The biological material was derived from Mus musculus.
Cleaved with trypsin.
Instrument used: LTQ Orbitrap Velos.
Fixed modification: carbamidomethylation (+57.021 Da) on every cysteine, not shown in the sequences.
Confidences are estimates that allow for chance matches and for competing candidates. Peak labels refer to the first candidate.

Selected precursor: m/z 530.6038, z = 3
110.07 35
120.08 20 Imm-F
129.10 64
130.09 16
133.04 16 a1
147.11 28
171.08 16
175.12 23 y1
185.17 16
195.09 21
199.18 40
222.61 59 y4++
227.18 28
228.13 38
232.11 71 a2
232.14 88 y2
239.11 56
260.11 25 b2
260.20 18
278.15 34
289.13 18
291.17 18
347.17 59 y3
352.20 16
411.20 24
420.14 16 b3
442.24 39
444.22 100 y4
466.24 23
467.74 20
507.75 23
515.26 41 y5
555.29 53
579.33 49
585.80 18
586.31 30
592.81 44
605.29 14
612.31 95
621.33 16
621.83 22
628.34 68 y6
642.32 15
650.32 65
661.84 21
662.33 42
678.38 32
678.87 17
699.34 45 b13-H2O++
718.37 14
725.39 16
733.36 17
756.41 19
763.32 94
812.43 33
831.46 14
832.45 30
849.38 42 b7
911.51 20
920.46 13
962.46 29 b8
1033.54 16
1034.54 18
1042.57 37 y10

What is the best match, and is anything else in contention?
CVCKPGFILAPN(deam)GR
ID confidence: 99%

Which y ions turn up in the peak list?
y1, y2, y3, y4, y5, y6 and y10.